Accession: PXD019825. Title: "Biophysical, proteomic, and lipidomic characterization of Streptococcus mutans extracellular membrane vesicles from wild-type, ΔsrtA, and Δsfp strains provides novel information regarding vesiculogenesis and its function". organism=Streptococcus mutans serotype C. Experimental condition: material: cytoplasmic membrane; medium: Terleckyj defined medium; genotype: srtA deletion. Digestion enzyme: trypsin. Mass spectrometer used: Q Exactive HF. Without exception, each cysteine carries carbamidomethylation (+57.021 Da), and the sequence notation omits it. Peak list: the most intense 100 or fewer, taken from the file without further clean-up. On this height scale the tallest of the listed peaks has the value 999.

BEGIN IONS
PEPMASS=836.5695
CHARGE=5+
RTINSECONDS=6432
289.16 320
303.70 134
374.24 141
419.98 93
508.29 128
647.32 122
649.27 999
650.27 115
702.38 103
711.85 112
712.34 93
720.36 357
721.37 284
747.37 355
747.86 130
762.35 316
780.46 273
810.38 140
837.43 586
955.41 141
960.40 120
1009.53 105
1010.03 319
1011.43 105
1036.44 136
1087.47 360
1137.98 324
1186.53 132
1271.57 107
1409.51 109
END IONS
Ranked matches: {"NDKAANDHLSILEAWSYDDTPYLHDDGDNMINMDNR": 0.60}
Observed mass: 4177.811 Da
Fragment ions: y2 289.16, y5 649.27, y5+i 650.27, y6 762.35, y16^2 960.40